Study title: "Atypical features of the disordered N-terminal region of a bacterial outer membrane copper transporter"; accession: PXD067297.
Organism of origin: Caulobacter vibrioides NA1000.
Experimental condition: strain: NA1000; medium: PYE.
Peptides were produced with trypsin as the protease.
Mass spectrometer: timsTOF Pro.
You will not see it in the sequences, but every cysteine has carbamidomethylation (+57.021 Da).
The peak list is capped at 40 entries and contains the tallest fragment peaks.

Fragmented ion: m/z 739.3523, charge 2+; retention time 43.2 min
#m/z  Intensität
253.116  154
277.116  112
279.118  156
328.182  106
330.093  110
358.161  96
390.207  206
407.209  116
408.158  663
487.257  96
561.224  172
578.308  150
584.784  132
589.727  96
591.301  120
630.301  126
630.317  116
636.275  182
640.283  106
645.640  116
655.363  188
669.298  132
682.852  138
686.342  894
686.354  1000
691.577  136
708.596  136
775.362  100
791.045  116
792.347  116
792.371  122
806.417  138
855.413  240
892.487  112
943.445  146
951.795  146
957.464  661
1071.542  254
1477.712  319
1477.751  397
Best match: MFEIDGVPDDIAR
Probability: 0.70
Measured neutral mass: 1476.690 Da
Assigned peaks:
- 686.342: y_6
- 957.464: y_9 +DGV
- 279.118: b_2 +MF
- 408.158: b_3 +E
- 636.275: b_5 +ID
- 792.371: b_7 +GV
- 591.301: y_11-H2O++
- 1477.712: parent
- 358.161: int(EID)